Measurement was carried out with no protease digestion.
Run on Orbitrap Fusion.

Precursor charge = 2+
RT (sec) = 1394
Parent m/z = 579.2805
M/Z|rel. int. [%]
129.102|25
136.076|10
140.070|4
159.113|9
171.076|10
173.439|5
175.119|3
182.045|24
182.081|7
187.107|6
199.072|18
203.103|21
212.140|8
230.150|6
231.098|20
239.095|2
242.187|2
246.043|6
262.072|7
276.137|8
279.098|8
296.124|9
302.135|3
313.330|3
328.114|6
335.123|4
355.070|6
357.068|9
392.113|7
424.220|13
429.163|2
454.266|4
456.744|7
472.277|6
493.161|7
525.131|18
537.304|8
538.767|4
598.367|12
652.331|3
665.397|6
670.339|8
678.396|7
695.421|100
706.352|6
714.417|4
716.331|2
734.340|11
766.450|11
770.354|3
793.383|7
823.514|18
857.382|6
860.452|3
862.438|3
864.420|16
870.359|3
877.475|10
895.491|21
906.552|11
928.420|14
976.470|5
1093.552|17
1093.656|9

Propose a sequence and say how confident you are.
DM[+15.9949]ETKIKNY - firm, 99%

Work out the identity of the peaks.
  182.08 y1
  296.12 y2
  424.22 y3
  537.30 y4
  665.40 y5
  766.45 y6
  895.49 y7
  392.11 b3
  493.16 b4
  734.34 b6
  862.44 b7
  976.47 b8
  279.10 y2-17
  877.48 y7-18
  199.07 b2-64
  328.11 b3-64
  429.16 b4-64
  670.34 b6-64
  716.33 b6-18
  472.28 internal-ETKI
  136.08 Imm-Y
Further peaks fit a co-eluting peptide: TEASGTGNM[+15.9949]KF, 2+, precursor 579.76. Ions: b2 231.10, b3 302.14, y7 770.35, y8 857.38, y9 928.42